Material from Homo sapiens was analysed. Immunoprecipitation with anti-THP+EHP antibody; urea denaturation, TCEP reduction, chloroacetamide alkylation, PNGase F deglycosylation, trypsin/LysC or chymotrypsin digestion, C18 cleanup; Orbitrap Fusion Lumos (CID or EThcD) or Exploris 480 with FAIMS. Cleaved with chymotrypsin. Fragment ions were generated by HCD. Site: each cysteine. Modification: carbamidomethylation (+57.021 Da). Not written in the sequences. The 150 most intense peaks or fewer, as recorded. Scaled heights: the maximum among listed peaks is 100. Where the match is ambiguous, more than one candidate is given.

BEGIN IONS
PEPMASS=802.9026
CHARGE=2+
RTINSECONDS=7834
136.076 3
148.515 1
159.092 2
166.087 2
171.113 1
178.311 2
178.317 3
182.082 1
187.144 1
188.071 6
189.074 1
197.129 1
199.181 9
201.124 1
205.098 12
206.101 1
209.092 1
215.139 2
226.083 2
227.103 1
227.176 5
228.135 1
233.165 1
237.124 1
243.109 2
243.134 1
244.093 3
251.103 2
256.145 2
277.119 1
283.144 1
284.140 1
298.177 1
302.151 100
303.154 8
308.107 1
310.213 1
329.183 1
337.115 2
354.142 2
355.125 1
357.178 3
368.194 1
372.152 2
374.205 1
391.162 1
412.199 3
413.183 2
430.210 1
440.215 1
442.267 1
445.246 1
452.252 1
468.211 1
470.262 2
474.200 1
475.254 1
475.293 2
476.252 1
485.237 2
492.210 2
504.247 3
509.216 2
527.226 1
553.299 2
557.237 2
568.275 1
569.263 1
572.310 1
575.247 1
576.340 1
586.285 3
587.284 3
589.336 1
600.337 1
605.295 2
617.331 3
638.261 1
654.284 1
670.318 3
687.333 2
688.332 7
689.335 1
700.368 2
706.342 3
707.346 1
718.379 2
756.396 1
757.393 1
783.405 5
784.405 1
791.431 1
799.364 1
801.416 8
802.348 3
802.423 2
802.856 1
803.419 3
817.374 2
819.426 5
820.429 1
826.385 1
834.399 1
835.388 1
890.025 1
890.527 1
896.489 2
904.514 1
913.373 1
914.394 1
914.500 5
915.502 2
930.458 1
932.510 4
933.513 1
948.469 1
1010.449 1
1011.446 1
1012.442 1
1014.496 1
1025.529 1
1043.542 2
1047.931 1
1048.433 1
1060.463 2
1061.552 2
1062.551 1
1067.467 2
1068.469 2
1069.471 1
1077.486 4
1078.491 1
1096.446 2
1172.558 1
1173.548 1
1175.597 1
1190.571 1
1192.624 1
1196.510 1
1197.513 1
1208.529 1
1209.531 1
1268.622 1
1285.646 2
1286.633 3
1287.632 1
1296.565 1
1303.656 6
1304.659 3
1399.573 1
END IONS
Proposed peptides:
  IIGGEFTTIENQPW, 0.99
Precursor error: +1.5 ppm
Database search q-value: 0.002
Protein's organism: Homo sapiens
Precursor neutral mass: 1603.791 Da
Termini: one end was not made by the enzyme
Residues whose order the peaks leave open: G3-E5
Identified fragments:
Imm-W: 159.09
IG internal: 171.11
TI-CO internal: 187.14
TI-H2O internal: 197.13
a(2): 199.18
y(1): 205.10
y(1) M+1: 206.10
TI internal: 215.14
EN-H2O internal: 226.08
b(2): 227.18
IGG internal: 228.14
NQ internal: 243.11
IE internal: 243.13
EN internal: 244.09
EF internal: 277.12
y(2)-H2O: 284.14
y(2): 302.15
y(2) M+1: 303.15
ENQ-H2O internal: 354.14
IEN internal: 357.18
ENQ internal: 372.15
GGEF internal: 391.16
y(3)-H2O: 412.20
y(3)-NH3: 413.18
y(3): 430.21
a(5): 442.27
b(5)-H2O: 452.25
b(5): 470.26
IENQ internal: 485.24
y(4)-NH3: 527.23
a(6): 589.34
b(6): 617.33
b(7)-H2O: 700.37
b(7): 718.38
a(8): 791.43
b(8): 819.43
b(8) M+1: 820.43
a(9): 904.51
b(9)-H2O: 914.50
b(9)-H2O M+1: 915.50
b(9): 932.51
b(9) M+1: 933.51
b(10)-H2O: 1043.54
b(10): 1061.55
b(10) M+1: 1062.55
b(11): 1175.60
b(12)-H2O: 1285.65
b(12)-NH3: 1286.63
b(12)-NH3 M+1: 1287.63
b(12): 1303.66
b(12) M+1: 1304.66